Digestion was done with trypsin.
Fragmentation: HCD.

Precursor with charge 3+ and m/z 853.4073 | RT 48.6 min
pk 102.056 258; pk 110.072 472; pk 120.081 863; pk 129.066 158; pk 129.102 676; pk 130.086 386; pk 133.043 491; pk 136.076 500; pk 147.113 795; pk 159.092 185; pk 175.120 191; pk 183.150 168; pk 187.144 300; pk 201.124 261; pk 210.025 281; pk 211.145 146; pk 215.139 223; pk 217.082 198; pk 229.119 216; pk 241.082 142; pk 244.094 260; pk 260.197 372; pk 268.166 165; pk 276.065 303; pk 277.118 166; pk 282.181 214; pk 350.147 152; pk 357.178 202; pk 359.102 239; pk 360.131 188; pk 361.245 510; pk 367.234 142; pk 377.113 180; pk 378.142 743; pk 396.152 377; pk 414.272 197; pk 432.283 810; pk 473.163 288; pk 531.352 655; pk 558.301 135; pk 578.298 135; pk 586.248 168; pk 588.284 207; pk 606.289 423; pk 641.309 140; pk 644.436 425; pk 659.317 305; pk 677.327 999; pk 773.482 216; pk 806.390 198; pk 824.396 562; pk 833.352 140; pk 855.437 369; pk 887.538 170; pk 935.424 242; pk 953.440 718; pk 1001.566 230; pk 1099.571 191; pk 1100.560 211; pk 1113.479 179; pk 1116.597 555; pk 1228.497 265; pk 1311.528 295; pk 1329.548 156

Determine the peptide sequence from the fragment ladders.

The precursor at m/z 853.4073 with charge 3+ has a neutral mass of 2557.200 Da.

y series, C-terminal end first, starting from the mass of water plus a proton (19.018):
y1 147.113: +128.095 = K
y2 260.197: +113.084 = L/I
y3 361.245: +101.048 = T
y4 432.283: +71.038 = A
y5 531.352: +99.069 = V
y6 644.436: +113.084 = L/I
y7 773.482: +129.046 = E
y9 1001.566: +228.084 = perhaps M + P, or N + N (order unknown)
y10 1116.597: +115.031 = D
Going from the last y ion to the whole peptide (MH+): 1441.61 = a gap, left open

We read the b series from the N-terminus, starting from a proton (1.007):
b? 396.152: +395.145 = a gap, left open
b? 606.289: +210.137 = perhaps L/I + P (order unknown)
b? 677.327: +71.038 = A
b? 824.396: +147.069 = F
b? 953.440: +129.044 = E
b? 1113.479: +160.039 = C(+57.02)
b? 1228.497: +115.018 = D
b? 1329.548: +101.051 = T

Across the two ladders, b 1329.548 to the complement of y 1116.597: 113.07 = L/I

So far the sequence reads <395.145><210.137>AFEC(cam)DTLD<228.084>ELVATLK, with masses in place of the unread parts. I and L are not distinguished.

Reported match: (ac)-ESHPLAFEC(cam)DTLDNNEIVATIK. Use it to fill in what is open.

395.145 Da is (ac)-ESH, whose residues add up to 395.144.
210.137 Da is PL, whose residues add up to 210.137.
228.084 Da is NN, whose residues add up to 228.086.
Whole peptide: calculated 2557.201 Da, measured 2557.200.

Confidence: 0.99
Assigned peaks:
102.056: E immonium
110.072: H immonium
120.081: F immonium
129.102: y1-H2O
130.086: y1-NH3
133.043: C(cam) immonium
147.113: y1
183.150: internal-PL-CO
187.144: internal-TL-CO
201.124: internal-LD-CO
211.145: internal-PL
215.139: internal-TL
217.082: internal-DT
229.119: internal-LD
241.082: b2-H2O
244.094: internal-NE
260.197: y2
276.065: internal-C(cam)D
277.118: internal-FE
282.181: internal-PLA
357.178: internal-NEI
359.102: internal-C(cam)DT-H2O
361.245: y3
377.113: internal-C(cam)DT
378.142: b3-H2O
396.152: b3
414.272: y4-H2O
432.283: y4
473.163: internal-DNNE
531.352: y5
578.298: a5
588.284: b5-H2O
606.289: b5
644.436: y6
659.317: b6-H2O
677.327: b6
773.482: y7
806.390: b7-H2O
824.396: b7
935.424: b8-H2O
953.440: b8
1001.566: y9
1099.571: y10-NH3
1113.479: b9
1116.597: y10
1228.497: b10
1311.528: b11-H2O
1329.548: b11